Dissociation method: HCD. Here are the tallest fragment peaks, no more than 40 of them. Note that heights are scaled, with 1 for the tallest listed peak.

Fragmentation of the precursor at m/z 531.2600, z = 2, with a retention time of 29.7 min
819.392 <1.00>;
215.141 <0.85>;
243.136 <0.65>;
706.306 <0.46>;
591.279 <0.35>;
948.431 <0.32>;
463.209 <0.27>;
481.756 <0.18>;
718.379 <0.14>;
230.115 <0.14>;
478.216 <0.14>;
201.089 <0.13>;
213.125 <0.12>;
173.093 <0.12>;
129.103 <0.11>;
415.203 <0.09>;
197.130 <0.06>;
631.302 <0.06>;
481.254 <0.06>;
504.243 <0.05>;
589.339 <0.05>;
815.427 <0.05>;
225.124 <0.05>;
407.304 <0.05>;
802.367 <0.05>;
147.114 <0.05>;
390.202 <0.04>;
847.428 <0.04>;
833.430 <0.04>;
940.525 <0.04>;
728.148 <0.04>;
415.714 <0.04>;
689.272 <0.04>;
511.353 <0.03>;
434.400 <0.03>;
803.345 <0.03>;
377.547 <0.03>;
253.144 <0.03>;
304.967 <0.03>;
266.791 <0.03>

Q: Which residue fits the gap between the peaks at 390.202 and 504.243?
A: The observed gap, 114.041, agrees with the residue mass of asparagine (N), 114.043.

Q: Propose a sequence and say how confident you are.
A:
1) LELDSNNEK - 0.90

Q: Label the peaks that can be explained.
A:
* 819.39 = y7
* 215.14 = a2
* 243.14 = b2
* 706.31 = y6
* 591.28 = y5
* 948.43 = y8
* 129.10 = y1-18
* 504.24 = y4
* 225.12 = b2-18
* 802.37 = y7-17
* 147.11 = y1
* 390.20 = y3

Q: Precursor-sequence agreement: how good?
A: The calculated m/z equals 531.2591; accordingly, the error equals +1.7 ppm.

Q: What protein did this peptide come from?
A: Peptidyl-prolyl cis-trans isomerase FKBP4 (FKBP4, Q02790), residues 346 to 354.